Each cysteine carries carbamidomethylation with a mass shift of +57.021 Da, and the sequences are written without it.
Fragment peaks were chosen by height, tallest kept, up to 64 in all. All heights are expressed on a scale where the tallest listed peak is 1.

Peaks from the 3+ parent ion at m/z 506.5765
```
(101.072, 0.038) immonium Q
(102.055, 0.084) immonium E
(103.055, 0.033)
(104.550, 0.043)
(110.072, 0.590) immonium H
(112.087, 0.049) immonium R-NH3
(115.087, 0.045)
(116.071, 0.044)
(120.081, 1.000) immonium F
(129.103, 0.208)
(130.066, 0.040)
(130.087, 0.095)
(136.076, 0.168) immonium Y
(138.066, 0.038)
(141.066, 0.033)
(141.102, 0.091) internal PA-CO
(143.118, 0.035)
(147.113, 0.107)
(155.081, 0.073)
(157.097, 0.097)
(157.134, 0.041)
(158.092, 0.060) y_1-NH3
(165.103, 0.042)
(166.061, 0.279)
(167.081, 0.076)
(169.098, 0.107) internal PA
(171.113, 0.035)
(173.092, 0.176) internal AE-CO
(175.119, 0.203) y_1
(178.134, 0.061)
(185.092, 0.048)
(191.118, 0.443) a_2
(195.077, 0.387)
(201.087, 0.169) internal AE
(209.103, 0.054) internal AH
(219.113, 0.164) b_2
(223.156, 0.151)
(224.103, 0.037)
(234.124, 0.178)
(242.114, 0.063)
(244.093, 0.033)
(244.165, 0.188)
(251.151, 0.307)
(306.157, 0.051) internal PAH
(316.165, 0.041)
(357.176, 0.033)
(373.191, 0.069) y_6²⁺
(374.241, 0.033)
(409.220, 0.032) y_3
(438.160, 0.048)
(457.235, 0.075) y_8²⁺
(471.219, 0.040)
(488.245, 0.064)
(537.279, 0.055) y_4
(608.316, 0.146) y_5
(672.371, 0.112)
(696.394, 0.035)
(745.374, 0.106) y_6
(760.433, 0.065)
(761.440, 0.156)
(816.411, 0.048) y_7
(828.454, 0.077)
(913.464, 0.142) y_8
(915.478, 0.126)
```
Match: AFAEADPAHAQAYR (99%)
PTMs: none
Molecular formula: C67H96N20O21
Monoisotopic mass: 1516.7059 Da
Mass error: +1.2 ppm
Explained intensity: 53%
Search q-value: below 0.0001
Protein match: Periplasmic solute-binding family protein (L490_5042, A0ABR4RG07)
Neutral mass: 1516.708 Da

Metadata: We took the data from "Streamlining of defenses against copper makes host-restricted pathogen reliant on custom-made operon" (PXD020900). Sample from Bordetella bronchiseptica. The sample: material: cells; medium: Stainer-Scholte medium. Peptides were generated by digestion with trypsin. Instrument used: Q Exactive.